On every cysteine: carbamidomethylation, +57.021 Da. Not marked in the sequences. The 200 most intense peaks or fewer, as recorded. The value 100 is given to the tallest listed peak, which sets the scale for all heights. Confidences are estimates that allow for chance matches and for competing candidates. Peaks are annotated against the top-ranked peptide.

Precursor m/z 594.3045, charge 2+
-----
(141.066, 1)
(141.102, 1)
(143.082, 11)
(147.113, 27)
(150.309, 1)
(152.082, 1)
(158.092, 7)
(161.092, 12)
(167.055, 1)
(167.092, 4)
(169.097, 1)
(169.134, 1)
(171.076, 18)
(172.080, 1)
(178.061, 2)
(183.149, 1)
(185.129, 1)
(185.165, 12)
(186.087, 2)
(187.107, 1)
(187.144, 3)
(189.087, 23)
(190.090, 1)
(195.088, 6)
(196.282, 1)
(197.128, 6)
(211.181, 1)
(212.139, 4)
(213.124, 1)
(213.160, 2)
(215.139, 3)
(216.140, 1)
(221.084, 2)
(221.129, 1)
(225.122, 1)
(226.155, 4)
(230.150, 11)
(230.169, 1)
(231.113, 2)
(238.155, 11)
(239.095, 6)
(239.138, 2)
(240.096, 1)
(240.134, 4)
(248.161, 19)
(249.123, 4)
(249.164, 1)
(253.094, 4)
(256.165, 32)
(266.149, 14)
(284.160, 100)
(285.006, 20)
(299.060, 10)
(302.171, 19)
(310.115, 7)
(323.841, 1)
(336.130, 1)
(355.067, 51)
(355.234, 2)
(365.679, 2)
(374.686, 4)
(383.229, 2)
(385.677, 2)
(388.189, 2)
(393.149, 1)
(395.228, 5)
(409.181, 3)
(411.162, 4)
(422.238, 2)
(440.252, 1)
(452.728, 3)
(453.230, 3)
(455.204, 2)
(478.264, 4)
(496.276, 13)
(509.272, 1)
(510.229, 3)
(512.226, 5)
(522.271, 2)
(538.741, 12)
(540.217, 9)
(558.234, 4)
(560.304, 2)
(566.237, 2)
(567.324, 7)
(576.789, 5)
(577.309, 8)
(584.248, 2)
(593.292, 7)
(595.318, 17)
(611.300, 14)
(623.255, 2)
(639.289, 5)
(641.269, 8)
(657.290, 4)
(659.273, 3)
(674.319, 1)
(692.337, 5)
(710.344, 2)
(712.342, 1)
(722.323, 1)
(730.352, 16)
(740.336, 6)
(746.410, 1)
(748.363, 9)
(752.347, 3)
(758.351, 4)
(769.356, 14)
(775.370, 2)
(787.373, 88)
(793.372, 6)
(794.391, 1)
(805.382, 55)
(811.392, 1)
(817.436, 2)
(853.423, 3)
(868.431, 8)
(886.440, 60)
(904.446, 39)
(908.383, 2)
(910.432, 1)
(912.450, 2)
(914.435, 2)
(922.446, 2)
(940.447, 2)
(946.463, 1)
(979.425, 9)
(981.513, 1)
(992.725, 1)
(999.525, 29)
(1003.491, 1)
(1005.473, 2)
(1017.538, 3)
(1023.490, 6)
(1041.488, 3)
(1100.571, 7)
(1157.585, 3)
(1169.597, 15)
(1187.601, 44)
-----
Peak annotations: none
Call: not identified

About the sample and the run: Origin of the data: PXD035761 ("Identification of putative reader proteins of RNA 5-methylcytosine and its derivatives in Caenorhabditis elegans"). The sample originates from Caenorhabditis elegans. Sample details: material: whole worm lysate, RNA bait pulldown; time: gravid adult; medium: NGM plates with E. coli HB101. For digestion, trypsin was used. Measurements were performed with Q Exactive as the instrument. Fragment m/z values are singly charged equivalents where a charge could be assigned, and as recorded otherwise.